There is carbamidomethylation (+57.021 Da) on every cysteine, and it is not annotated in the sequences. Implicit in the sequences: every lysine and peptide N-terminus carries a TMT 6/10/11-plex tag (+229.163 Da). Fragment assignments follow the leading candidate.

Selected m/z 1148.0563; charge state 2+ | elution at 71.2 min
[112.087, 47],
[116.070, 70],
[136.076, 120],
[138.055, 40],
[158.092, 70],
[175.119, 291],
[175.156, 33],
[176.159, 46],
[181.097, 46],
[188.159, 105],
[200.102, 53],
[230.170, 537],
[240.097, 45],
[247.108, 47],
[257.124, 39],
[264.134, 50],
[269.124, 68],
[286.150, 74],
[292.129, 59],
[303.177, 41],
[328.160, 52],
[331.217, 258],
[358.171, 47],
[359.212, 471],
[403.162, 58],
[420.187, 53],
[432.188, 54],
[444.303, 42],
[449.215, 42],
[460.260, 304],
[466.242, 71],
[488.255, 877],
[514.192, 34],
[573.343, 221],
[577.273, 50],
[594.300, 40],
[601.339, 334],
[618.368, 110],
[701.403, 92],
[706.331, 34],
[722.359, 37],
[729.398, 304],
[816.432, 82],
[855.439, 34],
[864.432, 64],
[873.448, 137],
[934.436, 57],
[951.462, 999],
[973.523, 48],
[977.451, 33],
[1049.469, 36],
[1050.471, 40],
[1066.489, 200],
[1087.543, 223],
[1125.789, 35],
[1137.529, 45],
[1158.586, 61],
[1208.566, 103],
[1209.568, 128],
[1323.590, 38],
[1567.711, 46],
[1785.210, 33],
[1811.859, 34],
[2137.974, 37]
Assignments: {"y1": 175.119, "y2": 303.177, "y3": 466.242, "y4": 594.300, "y5": 722.359, "y7": 864.432, "y8": 951.462, "y9": 1066.489, "y10": 1137.529, "y11": 1208.566, "y12": 1323.590, "b1": 359.212, "b2": 488.255, "b3": 601.339, "b4": 729.398, "b5": 816.432, "b6": 873.448, "b8": 1087.543, "b9": 1158.586, "y1-NH3": 158.092, "y2-NH3": 286.150, "y3-NH3": 449.215, "y4-NH3": 577.273, "y8-NH3": 934.436, "y9-NH3": 1049.469, "b6-H2O": 855.439, "b16-H2O": 1811.859, "a1": 331.217, "a2": 460.260, "a3": 573.343, "a4": 701.403, "int(AQ)": 200.102, "int(QQ)": 257.124, "int(QY-CO)": 264.134, "int(QY)": 292.129, "int(AQQ)": 328.160, "int(SAAQ)": 358.171, "int(QQY)": 420.187, "imm R-NH3": 112.087, "imm Y": 136.076, "whole tag": 230.170, "y9-NH3 isotope": 1050.471, "y11 isotope": 1209.568}
Interpretation: EELQSGVDAAN[Deamidated]SAAQQYQR
Estimated confidence: 99%
Modified residues: deamidation on N11 | Elemental formula: C92[13C]4H152N27[15N]O37 | Precursor mass error: +0.1 ppm | Measured neutral mass: 2294.098 Da | Order not fixed by the main ion series: none

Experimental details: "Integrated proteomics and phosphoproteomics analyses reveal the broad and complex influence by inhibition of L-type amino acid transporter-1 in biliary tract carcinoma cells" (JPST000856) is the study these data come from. Organism of origin: Homo sapiens. Experimental condition: strain: KKU-213; material: biliary tract cancer cells; extract: whole proteome. For digestion, trypsin was used. The instrument in this experiment was Q Exactive.